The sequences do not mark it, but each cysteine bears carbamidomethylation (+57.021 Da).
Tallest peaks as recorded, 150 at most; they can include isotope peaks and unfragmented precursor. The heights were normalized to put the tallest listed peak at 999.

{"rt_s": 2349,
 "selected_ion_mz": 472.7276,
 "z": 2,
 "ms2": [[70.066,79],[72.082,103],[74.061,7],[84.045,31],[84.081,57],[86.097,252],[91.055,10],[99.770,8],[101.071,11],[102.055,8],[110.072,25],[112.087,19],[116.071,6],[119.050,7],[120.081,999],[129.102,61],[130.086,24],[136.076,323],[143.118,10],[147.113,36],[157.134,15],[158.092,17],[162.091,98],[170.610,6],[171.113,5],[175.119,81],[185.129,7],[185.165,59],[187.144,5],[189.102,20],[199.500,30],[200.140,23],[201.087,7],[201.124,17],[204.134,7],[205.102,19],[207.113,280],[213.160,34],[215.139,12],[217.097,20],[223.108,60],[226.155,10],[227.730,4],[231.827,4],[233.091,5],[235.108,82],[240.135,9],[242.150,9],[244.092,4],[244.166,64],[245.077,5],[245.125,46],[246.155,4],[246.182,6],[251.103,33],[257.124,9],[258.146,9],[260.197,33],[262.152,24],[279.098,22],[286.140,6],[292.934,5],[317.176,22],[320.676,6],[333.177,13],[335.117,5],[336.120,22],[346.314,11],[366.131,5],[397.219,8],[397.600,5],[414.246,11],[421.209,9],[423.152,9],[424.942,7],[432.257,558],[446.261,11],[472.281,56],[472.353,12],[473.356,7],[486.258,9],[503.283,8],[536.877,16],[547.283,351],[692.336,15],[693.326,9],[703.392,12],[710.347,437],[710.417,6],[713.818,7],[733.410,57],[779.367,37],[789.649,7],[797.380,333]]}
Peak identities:
ion	m/z
y1	175.119
y2	262.152
y4	432.257
y5	547.283
y6	710.347
y7	797.380
b2	235.108
y1-NH3	158.092
y2-NH3	245.125
y4-H2O	414.246
y6-H2O	692.336
y6-NH3	693.326
y7-H2O	779.367
b2-H2O	217.097
a2	207.113
GL-CO internal	143.118
GL internal	171.113
LS internal	201.124
SY-CO internal	223.108
SY-H2O internal	233.091
GLS-H2O internal	240.135
SY internal	251.103
GLS internal	258.146
YD internal	279.098
DGL internal	286.140
YDG internal	336.120
SYD internal	366.131
SYDG internal	423.152
imm L/I	86.097
imm R-NH3	112.087
imm F	120.081
imm Y	136.076
Putative peptide: FSYDGLSR
Probability: 0.99
Molecular formula: C42H61N11O14
Calculated monoisotopic mass: 943.4399 Da
Precursor error: +0.7 ppm
Share of listed intensity explained: 76%
Cleavages seen: 6 of 7
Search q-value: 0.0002
Species: Schistosoma mansoni

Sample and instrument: Sample source (organism): Schistosoma mansoni. Recorded for this sample: material: esophageal fragment; time: adult, 45 days after mouse infection. Proteolysis was carried out with trypsin.